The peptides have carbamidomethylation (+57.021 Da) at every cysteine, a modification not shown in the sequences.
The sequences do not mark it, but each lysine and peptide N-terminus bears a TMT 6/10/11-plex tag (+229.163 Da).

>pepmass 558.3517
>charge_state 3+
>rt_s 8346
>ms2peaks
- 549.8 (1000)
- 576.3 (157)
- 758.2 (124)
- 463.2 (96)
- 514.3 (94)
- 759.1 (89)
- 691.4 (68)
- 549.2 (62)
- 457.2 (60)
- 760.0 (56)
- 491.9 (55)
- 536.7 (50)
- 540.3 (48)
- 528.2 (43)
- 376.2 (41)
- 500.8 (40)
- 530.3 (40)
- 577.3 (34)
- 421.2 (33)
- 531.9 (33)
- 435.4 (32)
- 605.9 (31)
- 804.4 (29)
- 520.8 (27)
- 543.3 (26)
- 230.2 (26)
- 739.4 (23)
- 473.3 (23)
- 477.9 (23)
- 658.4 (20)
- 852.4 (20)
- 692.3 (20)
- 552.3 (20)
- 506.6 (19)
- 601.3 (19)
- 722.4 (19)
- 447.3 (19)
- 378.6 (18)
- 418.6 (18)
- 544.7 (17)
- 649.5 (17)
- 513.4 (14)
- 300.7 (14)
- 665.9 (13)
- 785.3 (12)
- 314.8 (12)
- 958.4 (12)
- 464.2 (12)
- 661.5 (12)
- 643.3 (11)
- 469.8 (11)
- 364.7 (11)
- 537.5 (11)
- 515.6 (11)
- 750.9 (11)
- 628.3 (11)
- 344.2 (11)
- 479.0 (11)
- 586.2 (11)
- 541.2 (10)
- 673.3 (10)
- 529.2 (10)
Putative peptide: LREQILDLSK
Confidence: confident
Mods: only the fixed ones | Calculated monoisotopic mass: 1672.0289 Da | Share of listed intensity explained: 60% | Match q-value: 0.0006 | Residues the ladder does not order: L1-I5
Peak identities:
- 376.2: y1
- 435.4: b5^2
- 463.2: y2
- 464.2: y2 isotope
- 491.9: b6^2
- 514.3: y7-H2O^2
- 540.3: b7-H2O^2
- 549.8: b7^2
- 576.3: y3
- 577.3: y3 isotope
- 605.9: b8^2
- 691.4: y4
- 692.3: y4 isotope
- 739.4: b4-NH3
- 804.4: y5
- 852.4: b5-NH3

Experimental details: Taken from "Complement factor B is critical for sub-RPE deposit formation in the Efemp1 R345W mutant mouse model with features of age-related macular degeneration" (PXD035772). The specimen is from Mus musculus. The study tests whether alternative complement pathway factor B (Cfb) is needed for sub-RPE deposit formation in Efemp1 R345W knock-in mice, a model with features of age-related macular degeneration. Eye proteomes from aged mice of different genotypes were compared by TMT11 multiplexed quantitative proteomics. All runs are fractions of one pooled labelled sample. The sample was digested using trypsin. The instrument in this experiment was Orbitrap Fusion Lumos; ions were fragmented by CID. Low-resolution MS/MS; allow 0.5 m/z on fragment masses.